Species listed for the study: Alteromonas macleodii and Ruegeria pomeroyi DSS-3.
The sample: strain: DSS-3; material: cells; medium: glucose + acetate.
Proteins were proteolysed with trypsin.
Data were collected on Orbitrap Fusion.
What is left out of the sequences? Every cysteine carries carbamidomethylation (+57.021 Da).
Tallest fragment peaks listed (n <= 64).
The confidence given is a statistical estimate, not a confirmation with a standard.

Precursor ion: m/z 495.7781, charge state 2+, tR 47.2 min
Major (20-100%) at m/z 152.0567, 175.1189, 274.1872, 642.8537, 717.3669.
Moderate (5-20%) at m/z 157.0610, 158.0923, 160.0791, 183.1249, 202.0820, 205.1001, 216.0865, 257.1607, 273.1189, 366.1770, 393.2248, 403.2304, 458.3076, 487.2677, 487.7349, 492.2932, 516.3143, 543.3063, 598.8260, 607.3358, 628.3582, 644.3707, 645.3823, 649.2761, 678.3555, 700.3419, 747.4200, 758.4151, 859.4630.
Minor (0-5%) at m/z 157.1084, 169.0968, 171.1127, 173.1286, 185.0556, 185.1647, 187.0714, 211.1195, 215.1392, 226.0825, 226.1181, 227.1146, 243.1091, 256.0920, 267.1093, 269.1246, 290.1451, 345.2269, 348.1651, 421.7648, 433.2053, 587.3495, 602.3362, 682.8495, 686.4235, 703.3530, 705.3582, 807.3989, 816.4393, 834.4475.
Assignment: RAIFNDVR - 0.99
Mods: none
Precursor mass error: +1.0 ppm
Explained intensity: 45%
Bond coverage: 4 of 7
Protein's organism: Ruegeria pomeroyi
Neutral mass: 989.542 Da
Order taken from the database: A2-N5
Marked peaks: [(274.1872, "y2"), (175.1189, "y1"), (717.3669, "b6"), (158.0923, "y1-NH3"), (700.3419, "b6-NH3"), (257.1607, "y2-NH3"), (487.2677, "precursor-NH3++"), (602.3362, "b5"), (834.4475, "y7"), (157.1084, "y1-H2O"), (211.1195, "b2-NH3"), (816.4393, "b7")]
Looks chimeric with: SNAQNERVEIAVR (3+, m/z 495.93): b2 202.0820, b3 273.1189, y3 345.2269, y4 458.3076, y5 587.3495, y6 686.4235